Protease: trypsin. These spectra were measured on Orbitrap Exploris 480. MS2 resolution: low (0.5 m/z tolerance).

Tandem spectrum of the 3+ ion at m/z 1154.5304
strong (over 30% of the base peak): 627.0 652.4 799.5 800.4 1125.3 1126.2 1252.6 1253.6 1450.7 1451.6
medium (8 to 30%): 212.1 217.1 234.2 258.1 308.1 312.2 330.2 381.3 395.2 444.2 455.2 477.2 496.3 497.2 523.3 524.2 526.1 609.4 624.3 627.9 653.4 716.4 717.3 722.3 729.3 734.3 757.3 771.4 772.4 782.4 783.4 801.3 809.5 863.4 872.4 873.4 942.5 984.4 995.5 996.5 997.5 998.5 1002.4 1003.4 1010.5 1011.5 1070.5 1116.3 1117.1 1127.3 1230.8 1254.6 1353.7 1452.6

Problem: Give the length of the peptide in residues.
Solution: 30 amino acid residues.

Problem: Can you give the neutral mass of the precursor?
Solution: Applying (m/z − 1.00728) × 3 yields 3460.569 Da.

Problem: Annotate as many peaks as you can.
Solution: y20²⁺ at 1125.3, y11 at 1252.6, y11²⁺ at 627.0, y13 iso1 at 1451.6, y13 at 1450.7, y14²⁺ at 799.5, y11 iso1 at 1253.6, y4 at 496.3, b3-H2O at 312.2, y3 at 381.3, y9 at 995.5, b17-H2O²⁺ at 997.5, b6-H2O at 782.4, y5 at 609.4, y7 at 809.5, y2 at 234.2, b3 at 330.2, b8 at 1002.4, b8-H2O or y17²⁺ at 984.4, y4 iso1 at 497.2, y9 iso1 at 996.5, b6-H2O iso1 at 783.4, y6 at 722.3, y12 at 1353.7, y22²⁺ at 1230.8, b4 at 477.2, b2 at 217.1

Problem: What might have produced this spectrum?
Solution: DTIFC[Carbamidomethyl]YMAPNPPSLQEFPTPC[Carbamidomethyl]GESLIDFSK
Est. probability: 99%

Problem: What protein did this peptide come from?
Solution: 1-aminocyclopropane-1-carboxylate oxidase homolog (ACO3, P10967), residues 152 to 181.

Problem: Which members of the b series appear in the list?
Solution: b2, b3, b4 and b8.

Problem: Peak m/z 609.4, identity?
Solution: Assignment for m/z 609.4: y5, i.e. the last 5 residues (IDFSK), charge 1+.

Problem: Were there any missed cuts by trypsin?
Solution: No missed cleavages.